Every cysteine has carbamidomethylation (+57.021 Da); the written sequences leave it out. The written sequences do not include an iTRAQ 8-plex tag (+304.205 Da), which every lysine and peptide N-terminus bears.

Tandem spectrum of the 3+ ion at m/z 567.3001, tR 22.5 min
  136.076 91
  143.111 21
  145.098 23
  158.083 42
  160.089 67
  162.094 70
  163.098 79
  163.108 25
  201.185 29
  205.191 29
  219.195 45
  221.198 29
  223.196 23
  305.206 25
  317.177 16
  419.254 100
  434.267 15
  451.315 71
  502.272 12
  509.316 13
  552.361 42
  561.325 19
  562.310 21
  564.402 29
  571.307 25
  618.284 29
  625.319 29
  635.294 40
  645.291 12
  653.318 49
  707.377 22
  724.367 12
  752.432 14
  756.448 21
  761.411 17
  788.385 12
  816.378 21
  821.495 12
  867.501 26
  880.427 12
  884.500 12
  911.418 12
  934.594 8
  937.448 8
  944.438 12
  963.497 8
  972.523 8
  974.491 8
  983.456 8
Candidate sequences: {"NM[Oxidation]SYQGFTK": "very strong"}
Calculated monoisotopic mass: 1698.8861 Da | Precursor error: -4.5 ppm | Intensity explained: 34% | Cleavages seen: 6 of 8 | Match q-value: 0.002 | Source protein: leucine--tRNA ligase (LARS1, A0ABI7Y1U2) | Position in protein: 333-341 | Taxon: Felis catus | Precursor neutral mass: 1698.878 Da | Order not shown by the fragments: M2-S3, G6-F7
Assigned peaks:
  136.076 91 Y immonium
  143.111 21 ?
  145.098 23 ?
  158.083 42 ?
  160.089 67 ?
  162.094 70 ?
  163.098 79 ?
  163.108 25 ?
  201.185 29 ?
  205.191 29 ?
  219.195 45 ?
  221.198 29 ?
  223.196 23 ?
  305.206 25 ?
  317.177 16 ?
  419.254 100 b1
  434.267 15 ?
  451.315 71 y1
  502.272 12 ?
  509.316 13 ?
  552.361 42 y2
  561.325 19 ?
  562.310 21 ?
  564.402 29 ?
  571.307 25 ?
  618.284 29 ?
  625.319 29 a3
  635.294 40 ?
  645.291 12 ?
  653.318 49 b3
  707.377 22 ?
  724.367 12 ?
  752.432 14 ?
  756.448 21 y4
  761.411 17 ?
  788.385 12 a4
  816.378 21 b4
  821.495 12 ?
  867.501 26 ?
  880.427 12 ?
  884.500 12 y5
  911.418 12 ?
  934.594 8 ?
  937.448 8 ?
  944.438 12 b5
  963.497 8 ?
  972.523 8 ?
  974.491 8 ?
  983.456 8 b6-H2O

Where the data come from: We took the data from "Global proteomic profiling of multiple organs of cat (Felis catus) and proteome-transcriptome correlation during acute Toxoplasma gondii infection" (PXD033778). Sampled organism(s): Felis catus. Recorded for this sample: time: 7 days post-infection. The peptides come from proteins digested with trypsin. Run on TripleTOF 5600.